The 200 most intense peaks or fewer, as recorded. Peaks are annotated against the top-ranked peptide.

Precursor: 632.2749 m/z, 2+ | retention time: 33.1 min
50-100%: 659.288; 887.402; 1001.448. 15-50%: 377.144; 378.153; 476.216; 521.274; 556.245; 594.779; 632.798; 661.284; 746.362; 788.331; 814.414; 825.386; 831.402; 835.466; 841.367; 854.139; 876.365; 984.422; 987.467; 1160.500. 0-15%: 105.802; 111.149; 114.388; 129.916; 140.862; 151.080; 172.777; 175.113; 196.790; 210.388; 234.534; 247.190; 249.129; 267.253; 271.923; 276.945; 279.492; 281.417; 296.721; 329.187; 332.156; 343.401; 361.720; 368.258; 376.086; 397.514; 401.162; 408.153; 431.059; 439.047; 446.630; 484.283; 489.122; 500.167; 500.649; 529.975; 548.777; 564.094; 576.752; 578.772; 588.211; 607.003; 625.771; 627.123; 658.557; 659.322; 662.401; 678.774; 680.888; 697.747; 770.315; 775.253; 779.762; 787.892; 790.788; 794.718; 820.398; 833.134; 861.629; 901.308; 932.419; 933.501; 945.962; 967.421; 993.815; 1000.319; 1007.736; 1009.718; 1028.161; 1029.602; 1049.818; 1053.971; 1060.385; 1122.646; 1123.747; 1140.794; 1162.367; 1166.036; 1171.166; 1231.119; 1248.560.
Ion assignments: 887.402 is y6, 659.288 is y4, 1001.448 is y7, 377.144 is b3, 788.331 is y5, 476.216 is b4, 984.422 is y7-NH3, 770.315 is y5-H2O
Peptide call: DFNVEY[Phospho]IQR (confidence 99%)
Elemental formula: C53H79N14O20P; Explained intensity: 26%; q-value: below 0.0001; Observed mass: 1262.535 Da; Residues whose order the peaks leave open: D1-F2, Y6-R9

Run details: Sample source (organism): Homo sapiens. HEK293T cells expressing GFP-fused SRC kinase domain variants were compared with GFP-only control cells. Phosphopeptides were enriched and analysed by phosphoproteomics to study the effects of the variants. Recorded for this sample: strain: HEK293T; material: cell lysate; extract: TiO2 phosphopeptide enrichment. Digest: trypsin.